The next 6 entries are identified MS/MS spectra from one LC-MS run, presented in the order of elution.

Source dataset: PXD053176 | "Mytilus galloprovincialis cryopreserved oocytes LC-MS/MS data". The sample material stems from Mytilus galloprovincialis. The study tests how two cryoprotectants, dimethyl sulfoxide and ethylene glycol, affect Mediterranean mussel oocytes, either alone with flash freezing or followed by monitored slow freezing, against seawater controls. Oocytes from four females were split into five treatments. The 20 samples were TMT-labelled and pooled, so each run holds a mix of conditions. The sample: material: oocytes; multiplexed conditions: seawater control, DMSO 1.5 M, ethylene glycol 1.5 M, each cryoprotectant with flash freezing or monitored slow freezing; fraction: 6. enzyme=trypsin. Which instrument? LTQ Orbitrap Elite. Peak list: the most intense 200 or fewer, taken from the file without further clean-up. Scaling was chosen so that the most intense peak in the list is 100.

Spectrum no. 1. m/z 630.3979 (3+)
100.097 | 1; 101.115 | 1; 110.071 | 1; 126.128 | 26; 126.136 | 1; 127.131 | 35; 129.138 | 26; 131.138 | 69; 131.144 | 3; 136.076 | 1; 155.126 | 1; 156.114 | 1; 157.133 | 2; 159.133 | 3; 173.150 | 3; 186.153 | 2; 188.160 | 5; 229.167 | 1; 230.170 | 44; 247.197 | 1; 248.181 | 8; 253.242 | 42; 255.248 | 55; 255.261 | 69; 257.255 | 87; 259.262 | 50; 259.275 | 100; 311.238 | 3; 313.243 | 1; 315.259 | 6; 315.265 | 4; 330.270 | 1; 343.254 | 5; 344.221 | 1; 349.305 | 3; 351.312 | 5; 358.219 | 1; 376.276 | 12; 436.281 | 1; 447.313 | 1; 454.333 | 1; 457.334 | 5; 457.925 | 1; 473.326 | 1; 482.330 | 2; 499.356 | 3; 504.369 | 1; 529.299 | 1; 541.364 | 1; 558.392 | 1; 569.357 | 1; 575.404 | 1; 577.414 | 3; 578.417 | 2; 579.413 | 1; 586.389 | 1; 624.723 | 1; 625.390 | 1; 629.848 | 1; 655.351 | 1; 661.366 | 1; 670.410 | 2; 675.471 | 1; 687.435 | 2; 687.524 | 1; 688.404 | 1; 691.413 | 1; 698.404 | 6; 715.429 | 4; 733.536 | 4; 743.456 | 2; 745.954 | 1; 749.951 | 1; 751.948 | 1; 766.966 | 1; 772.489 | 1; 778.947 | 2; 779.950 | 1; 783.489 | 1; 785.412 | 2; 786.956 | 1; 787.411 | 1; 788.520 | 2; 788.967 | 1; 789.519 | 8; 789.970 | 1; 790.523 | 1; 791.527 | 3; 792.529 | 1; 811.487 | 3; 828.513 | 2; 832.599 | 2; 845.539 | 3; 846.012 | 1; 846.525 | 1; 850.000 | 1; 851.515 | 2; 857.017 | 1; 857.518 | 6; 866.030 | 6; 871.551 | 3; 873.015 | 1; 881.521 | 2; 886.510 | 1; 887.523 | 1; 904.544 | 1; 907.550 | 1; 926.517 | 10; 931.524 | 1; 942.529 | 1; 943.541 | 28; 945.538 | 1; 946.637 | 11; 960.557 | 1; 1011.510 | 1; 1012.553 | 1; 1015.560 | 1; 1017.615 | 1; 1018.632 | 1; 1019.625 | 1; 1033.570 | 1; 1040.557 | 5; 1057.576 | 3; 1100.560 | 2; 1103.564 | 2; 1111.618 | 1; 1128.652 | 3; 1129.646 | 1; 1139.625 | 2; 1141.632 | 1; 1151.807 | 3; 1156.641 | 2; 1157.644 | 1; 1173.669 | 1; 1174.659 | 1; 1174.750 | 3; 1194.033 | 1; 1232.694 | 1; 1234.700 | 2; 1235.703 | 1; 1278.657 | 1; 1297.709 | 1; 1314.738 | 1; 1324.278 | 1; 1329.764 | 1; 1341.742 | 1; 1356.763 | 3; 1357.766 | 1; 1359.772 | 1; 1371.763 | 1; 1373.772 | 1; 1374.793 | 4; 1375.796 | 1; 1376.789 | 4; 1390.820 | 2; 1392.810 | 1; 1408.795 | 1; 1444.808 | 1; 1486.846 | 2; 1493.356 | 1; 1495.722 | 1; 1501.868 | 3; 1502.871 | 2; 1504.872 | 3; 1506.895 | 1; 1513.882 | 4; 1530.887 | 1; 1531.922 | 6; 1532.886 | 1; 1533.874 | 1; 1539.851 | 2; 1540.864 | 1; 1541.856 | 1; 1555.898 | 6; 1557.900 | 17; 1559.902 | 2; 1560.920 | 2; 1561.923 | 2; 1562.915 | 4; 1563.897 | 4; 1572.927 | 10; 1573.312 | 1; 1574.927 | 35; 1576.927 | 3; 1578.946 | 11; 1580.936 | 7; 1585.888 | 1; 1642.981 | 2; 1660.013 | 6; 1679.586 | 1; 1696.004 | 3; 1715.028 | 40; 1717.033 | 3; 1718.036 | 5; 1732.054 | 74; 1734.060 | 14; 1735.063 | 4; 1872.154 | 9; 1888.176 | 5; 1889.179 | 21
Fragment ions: 376.276 (y(1)), 733.536 (y(2)), 832.599 (y(3)), 946.637 (y(4)), 1174.750 (y(6)), 1390.820 (y(8)), 343.254 (b(1)), 499.356 (b(2)), 586.389 (b(3)), 715.429 (b(4)), 358.219 (b(4)++), 828.513 (b(5)), 943.541 (b(6)), 1057.576 (b(7)), 529.299 (b(7)++), 1156.641 (b(8)), 1513.882 (b(9)), 482.330 (b(2)-NH3), 569.357 (b(3)-NH3), 698.404 (b(4)-NH3), 811.487 (b(5)-NH3), 926.517 (b(6)-NH3), 1040.557 (b(7)-NH3), 1139.625 (b(8)-NH3), 315.259 (a(1)), 558.392 (a(3)), 687.435 (a(4)), 1128.652 (a(8)), 624.723 (precursor-NH3+++), 1889.179 (precursor), 230.170 (cleaved tag), 126.128 (reporter ion), 126.136 (reporter ion), 127.131 (reporter ion), 129.138 (reporter ion), 131.138 (reporter ion), 131.144 (reporter ion), 1157.644 (b(8) M+1)
Possible identities: {"(+229.16)-LRSEIDNVK(+229.16)K(+229.16)": "probable"}

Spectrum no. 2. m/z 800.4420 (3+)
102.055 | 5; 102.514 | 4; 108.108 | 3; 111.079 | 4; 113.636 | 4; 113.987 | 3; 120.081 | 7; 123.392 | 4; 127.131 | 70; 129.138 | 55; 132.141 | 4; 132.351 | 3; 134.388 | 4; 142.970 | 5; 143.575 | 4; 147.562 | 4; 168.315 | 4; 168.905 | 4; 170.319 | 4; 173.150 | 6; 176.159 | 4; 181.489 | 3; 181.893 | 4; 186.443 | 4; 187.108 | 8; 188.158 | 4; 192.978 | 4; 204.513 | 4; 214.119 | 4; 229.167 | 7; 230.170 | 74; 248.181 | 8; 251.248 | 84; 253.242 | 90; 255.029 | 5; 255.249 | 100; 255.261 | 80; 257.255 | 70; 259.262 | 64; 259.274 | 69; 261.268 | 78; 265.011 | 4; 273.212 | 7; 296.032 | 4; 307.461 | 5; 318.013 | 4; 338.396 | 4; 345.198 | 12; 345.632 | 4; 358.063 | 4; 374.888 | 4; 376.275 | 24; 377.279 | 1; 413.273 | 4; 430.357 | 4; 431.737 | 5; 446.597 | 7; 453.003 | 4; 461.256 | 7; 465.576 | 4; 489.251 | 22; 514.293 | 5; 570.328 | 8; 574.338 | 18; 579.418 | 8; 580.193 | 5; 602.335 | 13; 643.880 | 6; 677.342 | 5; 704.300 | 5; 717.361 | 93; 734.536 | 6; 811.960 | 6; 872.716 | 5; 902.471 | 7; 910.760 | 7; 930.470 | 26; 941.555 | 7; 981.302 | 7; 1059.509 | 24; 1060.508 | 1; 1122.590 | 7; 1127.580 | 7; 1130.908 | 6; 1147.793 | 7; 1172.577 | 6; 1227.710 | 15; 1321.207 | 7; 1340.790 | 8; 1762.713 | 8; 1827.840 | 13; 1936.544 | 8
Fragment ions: 376.275 (y(1)), 1227.710 (y(6)), 1340.790 (y(7)), 345.198 (b(1)), 489.251 (b(3)), 602.335 (b(4)), 717.361 (b(5)), 930.470 (b(7)), 1059.509 (b(8)), 1172.577 (b(9)), 461.256 (a(3)), 574.338 (a(4)), 902.471 (a(7)), 102.055 (immonium E), 120.081 (immonium F), 230.170 (cleaved tag), 127.131 (reporter ion), 129.138 (reporter ion), 377.279 (y(1) M+1), 1060.508 (b(8) M+1)
Possible identities: {"(+229.16)-DGSIDVNEIMESFK(+229.16)K(+229.16)": "confident"}

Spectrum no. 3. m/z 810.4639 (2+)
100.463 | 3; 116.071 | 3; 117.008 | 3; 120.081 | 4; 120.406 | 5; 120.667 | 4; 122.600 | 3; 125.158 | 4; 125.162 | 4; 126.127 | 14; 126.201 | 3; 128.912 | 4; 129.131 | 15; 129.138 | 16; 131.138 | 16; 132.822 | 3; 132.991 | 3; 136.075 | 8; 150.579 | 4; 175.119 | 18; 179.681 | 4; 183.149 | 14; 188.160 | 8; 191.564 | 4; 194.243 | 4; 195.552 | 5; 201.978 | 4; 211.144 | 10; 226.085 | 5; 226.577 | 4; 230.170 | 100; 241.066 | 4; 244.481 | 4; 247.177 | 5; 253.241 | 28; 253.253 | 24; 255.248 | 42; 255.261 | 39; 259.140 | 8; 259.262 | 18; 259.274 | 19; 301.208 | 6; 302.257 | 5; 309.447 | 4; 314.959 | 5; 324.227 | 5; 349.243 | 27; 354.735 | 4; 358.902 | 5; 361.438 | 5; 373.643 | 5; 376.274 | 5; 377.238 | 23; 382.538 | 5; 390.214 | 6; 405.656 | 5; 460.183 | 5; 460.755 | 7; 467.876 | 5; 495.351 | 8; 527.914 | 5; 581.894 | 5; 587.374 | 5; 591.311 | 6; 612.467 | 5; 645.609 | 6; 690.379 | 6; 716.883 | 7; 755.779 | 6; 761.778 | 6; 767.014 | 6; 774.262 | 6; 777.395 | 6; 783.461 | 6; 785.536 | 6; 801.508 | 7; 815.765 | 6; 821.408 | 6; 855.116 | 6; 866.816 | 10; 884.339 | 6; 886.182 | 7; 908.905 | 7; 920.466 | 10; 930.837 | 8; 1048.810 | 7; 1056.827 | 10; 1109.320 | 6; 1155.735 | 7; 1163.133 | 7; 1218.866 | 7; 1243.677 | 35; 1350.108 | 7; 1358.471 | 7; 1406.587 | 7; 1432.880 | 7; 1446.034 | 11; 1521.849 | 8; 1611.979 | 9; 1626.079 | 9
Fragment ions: 175.119 (y(1)), 591.311 (y(5)), 690.379 (y(6)), 920.466 (y(8)), 1243.677 (y(11)), 377.238 (b(1)), 587.374 (b(3)), 801.508 (b(5)), 259.140 (y(2)-NH3), 349.243 (a(1)), 120.081 (immonium F), 230.170 (cleaved tag), 126.127 (reporter ion), 129.131 (reporter ion), 129.138 (reporter ion), 131.138 (reporter ion)
Possible identities: {"(+229.16)-FPLLTEVSEVTR": "confident"}

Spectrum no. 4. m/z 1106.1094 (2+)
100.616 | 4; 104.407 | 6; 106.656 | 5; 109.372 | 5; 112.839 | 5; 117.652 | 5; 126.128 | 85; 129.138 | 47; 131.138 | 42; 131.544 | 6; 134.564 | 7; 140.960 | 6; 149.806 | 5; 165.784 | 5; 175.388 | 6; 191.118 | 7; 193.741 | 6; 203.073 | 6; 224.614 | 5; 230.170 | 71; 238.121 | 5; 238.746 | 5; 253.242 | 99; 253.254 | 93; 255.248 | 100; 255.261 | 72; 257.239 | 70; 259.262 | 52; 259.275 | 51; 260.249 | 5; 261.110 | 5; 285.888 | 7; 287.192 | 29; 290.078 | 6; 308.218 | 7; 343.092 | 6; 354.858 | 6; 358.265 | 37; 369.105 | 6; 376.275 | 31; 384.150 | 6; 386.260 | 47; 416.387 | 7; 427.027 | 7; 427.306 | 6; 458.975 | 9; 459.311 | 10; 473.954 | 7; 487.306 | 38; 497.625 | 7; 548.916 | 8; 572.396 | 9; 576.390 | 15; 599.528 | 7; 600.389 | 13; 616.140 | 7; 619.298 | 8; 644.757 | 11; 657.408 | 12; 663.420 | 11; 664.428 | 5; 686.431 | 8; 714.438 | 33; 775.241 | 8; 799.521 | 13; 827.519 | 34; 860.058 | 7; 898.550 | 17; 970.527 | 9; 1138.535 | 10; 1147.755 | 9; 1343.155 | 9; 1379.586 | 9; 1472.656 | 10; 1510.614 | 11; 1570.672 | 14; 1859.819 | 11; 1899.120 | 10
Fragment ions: 376.275 (y(1)), 576.390 (y(3)), 663.420 (y(4)), 970.527 (y(6)), 287.192 (b(1)), 386.260 (b(2)), 487.306 (b(3)), 600.389 (b(4)), 657.408 (b(5)), 714.438 (b(6)), 827.519 (b(7)), 898.550 (b(8)), 358.265 (a(2)), 459.311 (a(3)), 572.396 (a(4)), 799.521 (a(7)), 230.170 (cleaved tag), 126.128 (reporter ion), 129.138 (reporter ion), 131.138 (reporter ion), 664.428 (y(4) M+1)
Possible identities: {"(+229.16)-GVTLGGLALDDC(+57.02)FSSLK(+229.16)": "confident"}

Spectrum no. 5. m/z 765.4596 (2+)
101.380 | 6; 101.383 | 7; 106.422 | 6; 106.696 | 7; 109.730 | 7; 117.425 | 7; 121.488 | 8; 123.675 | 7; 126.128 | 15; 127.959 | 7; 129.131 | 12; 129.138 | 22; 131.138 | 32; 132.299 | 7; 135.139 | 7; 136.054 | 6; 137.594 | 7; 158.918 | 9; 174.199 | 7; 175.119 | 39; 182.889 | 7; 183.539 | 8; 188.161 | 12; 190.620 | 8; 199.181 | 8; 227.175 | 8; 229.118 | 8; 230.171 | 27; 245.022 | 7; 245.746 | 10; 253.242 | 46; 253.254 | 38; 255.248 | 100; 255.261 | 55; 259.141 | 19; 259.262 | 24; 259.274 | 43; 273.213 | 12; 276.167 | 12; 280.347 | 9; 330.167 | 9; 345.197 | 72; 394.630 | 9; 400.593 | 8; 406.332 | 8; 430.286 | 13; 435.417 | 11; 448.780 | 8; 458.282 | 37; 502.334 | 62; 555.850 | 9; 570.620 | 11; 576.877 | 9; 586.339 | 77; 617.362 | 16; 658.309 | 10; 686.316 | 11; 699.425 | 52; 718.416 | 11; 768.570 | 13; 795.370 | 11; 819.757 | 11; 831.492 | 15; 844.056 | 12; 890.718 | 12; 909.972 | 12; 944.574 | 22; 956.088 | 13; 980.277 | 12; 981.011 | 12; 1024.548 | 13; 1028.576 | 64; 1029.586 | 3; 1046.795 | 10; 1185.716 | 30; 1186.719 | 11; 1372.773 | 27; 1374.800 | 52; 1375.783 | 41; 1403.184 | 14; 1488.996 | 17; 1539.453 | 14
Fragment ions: 175.119 (y(1)), 276.167 (y(2)), 502.334 (y(4)), 617.362 (y(5)), 718.416 (y(6)), 831.492 (y(7)), 944.574 (y(8)), 1185.716 (y(10)), 345.197 (b(1)), 458.282 (b(2)), 586.339 (b(3)), 699.425 (b(4)), 1028.576 (b(7)), 259.141 (y(2)-NH3), 430.286 (a(2)), 330.167 (LTD internal), 230.171 (cleaved tag), 126.128 (reporter ion), 129.131 (reporter ion), 129.138 (reporter ion), 131.138 (reporter ion), 1029.586 (b(7) M+1), 1186.719 (y(10) M+1)
Possible identities: {"(+229.16)-DLQLLTDIITR": "confident"}

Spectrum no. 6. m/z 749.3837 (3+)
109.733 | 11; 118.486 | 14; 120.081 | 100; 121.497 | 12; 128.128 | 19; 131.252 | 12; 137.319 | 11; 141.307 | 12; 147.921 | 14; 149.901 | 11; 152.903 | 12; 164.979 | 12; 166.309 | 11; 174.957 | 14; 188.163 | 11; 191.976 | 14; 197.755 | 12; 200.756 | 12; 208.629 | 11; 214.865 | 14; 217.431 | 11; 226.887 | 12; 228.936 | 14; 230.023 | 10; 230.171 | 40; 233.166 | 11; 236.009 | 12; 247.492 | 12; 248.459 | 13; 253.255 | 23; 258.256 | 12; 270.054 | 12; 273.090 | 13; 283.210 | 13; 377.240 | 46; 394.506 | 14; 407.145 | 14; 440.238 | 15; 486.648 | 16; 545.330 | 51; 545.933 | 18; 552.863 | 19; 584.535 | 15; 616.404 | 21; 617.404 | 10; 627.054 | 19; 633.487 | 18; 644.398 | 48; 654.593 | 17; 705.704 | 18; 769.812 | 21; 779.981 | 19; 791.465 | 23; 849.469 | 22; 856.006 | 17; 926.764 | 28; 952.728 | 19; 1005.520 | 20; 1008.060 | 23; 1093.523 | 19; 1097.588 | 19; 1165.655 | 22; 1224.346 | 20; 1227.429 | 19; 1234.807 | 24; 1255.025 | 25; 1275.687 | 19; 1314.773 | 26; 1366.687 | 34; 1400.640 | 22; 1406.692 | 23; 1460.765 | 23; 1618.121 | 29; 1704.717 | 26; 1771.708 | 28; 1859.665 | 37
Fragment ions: 1093.523 (y(9)), 377.240 (b(1)), 545.330 (b(3)), 644.398 (b(4)), 791.465 (b(5)), 616.404 (a(4)), 120.081 (immonium F), 230.171 (cleaved tag), 128.128 (reporter ion), 617.404 (a(4) M+1)
Possible identities: {"(+229.16)-FPAVFFTNEEESPSFIR": "probable"}